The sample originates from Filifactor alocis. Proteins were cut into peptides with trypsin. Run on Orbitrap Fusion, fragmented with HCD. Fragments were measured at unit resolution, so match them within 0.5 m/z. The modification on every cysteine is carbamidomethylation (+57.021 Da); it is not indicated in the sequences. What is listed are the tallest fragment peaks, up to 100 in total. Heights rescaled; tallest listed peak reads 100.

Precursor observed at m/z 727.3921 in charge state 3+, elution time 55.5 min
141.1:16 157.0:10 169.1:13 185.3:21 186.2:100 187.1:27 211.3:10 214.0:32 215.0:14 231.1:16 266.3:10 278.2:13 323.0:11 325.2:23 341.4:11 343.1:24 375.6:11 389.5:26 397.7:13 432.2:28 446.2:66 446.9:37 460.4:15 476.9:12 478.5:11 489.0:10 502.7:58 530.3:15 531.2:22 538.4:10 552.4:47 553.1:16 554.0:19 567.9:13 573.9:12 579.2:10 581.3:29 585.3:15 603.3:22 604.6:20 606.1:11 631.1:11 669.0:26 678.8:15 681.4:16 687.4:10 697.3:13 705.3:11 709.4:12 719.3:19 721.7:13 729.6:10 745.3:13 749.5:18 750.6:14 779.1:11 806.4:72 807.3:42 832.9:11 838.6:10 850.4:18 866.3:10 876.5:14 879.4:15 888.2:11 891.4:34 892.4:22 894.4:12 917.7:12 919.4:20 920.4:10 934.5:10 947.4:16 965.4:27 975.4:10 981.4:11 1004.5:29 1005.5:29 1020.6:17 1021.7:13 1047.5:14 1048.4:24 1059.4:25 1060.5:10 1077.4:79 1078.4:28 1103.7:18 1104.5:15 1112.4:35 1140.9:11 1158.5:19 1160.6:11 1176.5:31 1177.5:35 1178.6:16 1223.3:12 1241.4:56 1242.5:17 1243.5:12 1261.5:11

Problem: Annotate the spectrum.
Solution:
606.1: y5
719.3: y6
806.4: y7
919.4: y8
1020.6: y9
1077.4: y10
1176.5: y11
266.3: b2
681.4: b6
341.4: b6²⁺
891.4: b8
446.2: b8²⁺
1004.5: b9
502.7: b9²⁺
1103.7: b10
552.4: b10²⁺
1160.6: b11
1261.5: b12
807.3: y7 M+1
892.4: b8 M+1
920.4: y8 M+1
1021.7: y9 M+1
1078.4: y10 M+1
1104.5: b10 M+1

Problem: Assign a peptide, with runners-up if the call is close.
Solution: KHETGQPLLVGTISIENSEK (near certain, 99%)

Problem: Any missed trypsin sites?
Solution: The missed-cleavage count is 1, with no cut after K1.